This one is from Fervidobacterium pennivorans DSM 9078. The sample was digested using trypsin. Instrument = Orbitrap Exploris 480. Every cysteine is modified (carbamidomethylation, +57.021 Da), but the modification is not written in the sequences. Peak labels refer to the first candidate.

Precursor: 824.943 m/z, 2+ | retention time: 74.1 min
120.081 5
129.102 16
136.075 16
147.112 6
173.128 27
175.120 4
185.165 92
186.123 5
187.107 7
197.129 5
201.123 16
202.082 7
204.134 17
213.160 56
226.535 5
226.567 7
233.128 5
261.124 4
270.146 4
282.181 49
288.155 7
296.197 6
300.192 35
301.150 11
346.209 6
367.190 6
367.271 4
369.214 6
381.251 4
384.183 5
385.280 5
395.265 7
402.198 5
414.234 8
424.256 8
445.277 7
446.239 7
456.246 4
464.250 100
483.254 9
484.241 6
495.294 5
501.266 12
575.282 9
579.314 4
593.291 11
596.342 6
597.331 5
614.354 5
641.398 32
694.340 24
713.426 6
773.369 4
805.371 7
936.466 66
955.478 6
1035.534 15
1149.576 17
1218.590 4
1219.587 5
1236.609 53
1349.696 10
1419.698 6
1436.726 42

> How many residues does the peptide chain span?
15 residues in total.

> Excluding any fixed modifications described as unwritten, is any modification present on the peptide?
No, none.

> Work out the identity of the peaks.
ion	m/z
y1	147.112
y2	204.134
y4	464.250
y5	593.291
y6	694.340
y8	936.466
y9	1035.534
y10	1149.576
y11	1236.609
y12	1349.696
y13	1436.726
b2	213.160
b3	300.192
b6	614.354
y1-H2O	129.102
y2-H2O	186.123
y2-NH3	187.107
y4-H2O	446.239
y7-H2O	805.371
y11-H2O	1218.590
y11-NH3	1219.587
y13-NH3	1419.698
b3-H2O	282.181
b4-H2O	395.265
b6-H2O	596.342
a2	185.165
internal SI-CO	173.128
internal SI	201.123
internal SN	202.082
internal PY-CO	233.128
internal PY	261.124
internal SIS-H2O	270.146
internal SIS	288.155
internal SNV	301.150
internal SISN	402.198
internal ISNV	414.234
internal NVIE	456.246
imm. Y	136.075

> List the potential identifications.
{"IVSISNVIETEPYGK": "very high"}

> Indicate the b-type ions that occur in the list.
b2, b3 and b6.

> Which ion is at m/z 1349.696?
The m/z 1349.696 peak is y12, meaning the last 12 residues (ISNVIETEPYGK), charge 1+.